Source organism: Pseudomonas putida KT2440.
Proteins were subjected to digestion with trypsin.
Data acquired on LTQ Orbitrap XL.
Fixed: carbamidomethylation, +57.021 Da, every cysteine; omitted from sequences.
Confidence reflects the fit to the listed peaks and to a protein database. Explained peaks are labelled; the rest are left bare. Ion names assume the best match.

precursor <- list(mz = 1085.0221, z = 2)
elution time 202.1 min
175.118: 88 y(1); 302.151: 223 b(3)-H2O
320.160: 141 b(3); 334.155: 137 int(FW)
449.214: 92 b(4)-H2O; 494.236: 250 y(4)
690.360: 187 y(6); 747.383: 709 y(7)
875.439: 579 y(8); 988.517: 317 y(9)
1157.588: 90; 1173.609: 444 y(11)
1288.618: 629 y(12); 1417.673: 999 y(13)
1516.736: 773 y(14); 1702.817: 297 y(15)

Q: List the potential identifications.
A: FATFWVEDGQIQGPVSTMR
Conf.: 95%
Other possibilities: none in contention

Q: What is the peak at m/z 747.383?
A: m/z 747.383 is labelled y(7), which refers to the last 7 residues (GPVSTMR), charge 1+.

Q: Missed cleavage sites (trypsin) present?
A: Count: 0.

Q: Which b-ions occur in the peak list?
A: b3.

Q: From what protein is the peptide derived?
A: Metalloprotease TldD/E C-terminal domain-containing protein (PP_4950, Q88D77), residues 370 to 388.